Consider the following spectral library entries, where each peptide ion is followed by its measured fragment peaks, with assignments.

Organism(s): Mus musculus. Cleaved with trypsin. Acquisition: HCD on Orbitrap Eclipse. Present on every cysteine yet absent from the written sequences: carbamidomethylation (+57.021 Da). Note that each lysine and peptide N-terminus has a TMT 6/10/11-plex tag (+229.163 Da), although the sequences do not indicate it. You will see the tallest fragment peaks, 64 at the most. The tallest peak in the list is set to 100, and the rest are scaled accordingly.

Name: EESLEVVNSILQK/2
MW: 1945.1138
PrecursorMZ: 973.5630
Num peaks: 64
110.071 7
120.081 4
173.149 6
175.119 7
175.156 3
176.160 5
181.572 9
186.153 5
188.159 8
201.123 4 internal SL
229.167 4
230.170 100 whole tag
248.181 6
273.212 3
274.187 3
301.207 6
315.166 3 internal NSI
315.259 4
317.202 3
330.166 3 internal ESL
331.218 17 a(1)
343.254 6
359.213 22 b(1)
376.276 41 y(1)
400.276 5
403.230 4
458.281 13
460.260 12 a(2)
487.308 6 y(2)-NH3
488.255 22 b(2)
504.334 24 y(2)
547.292 9 a(3)
557.277 5 b(3)-H2O
575.287 31 b(3)
617.418 22 y(3)
660.377 14 a(4)
670.361 4 b(4)-H2O
688.371 23 b(4)
730.502 6 y(4)
789.419 15 a(5)
807.444 4
817.414 75 b(5)
817.534 9 y(5)
843.497 6
888.487 7 a(6)
898.472 3 b(6)-H2O
916.482 44 b(6)
928.509 3
931.473 3
931.577 12 y(6)
935.503 3
987.556 3 a(7)
1015.551 22 b(7)
1030.646 10 y(7)
1129.594 12 b(8)
1129.712 6 y(8)
1188.628 4 a(9)
1198.615 8 b(9)-H2O
1216.625 12 b(9)
1258.755 5 y(9)
1311.696 5 b(10)-H2O
1329.707 4 b(10)
1788.987 4
1790.995 3
Confidence in the match: secure, 99%

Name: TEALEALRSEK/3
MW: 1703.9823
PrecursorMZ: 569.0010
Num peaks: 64
110.071 89
136.076 58
158.092 8
159.092 14
173.150 8
175.119 32
188.160 8
230.170 100 whole tag
248.181 25
272.172 36
284.124 15
303.223 9 a(1)
328.690 11
331.218 16 b(1)
345.197 10
373.256 12
376.276 40 y(1)
383.193 9
416.236 25
425.568 30
453.931 9
460.261 21 b(2)
463.263 23
466.790 24 y(6)^2+
475.344 9
486.792 8
500.790 34
502.299 12
505.319 14 y(2)
517.618 10
531.298 38 b(3)
555.322 32
559.320 39
588.842 9
590.372 8
592.350 37 y(3)
606.309 12
623.372 10 y(9)^2+
623.851 19
637.849 44
644.382 33 b(4)
656.373 40
674.370 19
687.893 8 y(10)^2+
694.391 16
720.351 9
731.425 18 y(4)-NH3
738.417 13
765.426 8
765.925 9
766.928 10
773.425 41 b(5)
773.936 26
774.435 58
775.939 44
844.461 25 b(6)
866.518 8
915.546 9 y(6)-NH3
1000.571 24
1137.630 24
1388.736 10
1390.735 15
1394.757 14
1396.750 14
Confidence in the match: secure, 99%